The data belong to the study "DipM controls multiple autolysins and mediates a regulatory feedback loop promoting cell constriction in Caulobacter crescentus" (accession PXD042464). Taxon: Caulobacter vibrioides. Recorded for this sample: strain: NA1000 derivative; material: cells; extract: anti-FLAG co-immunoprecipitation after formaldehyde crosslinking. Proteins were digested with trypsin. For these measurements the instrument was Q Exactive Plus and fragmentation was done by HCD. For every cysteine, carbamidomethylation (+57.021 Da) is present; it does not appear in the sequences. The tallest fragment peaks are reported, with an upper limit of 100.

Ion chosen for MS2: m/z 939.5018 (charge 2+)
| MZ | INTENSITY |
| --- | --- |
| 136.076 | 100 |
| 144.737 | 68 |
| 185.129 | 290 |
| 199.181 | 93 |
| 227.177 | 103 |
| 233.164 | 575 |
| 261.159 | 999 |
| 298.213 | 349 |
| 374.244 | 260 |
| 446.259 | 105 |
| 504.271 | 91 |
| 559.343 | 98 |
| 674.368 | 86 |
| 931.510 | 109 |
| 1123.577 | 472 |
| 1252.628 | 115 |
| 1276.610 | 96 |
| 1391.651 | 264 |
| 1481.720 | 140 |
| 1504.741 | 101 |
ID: IALVTQEPFLFDDTIR
How sure: 0.90
PTMs: none
Share of listed intensity explained: 32%
Bonds covered: 6 of 15
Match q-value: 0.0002
Protein's organism: Caulobacter vibrioides
Residues the ladder does not order: I1-A2, T5-Q6, P8-D12, D13-R16
Fragment ions: y9 at 1123.58, b3 at 298.21, b2 at 185.13, y12 at 1481.72, y10 at 1252.63, y4 at 504.27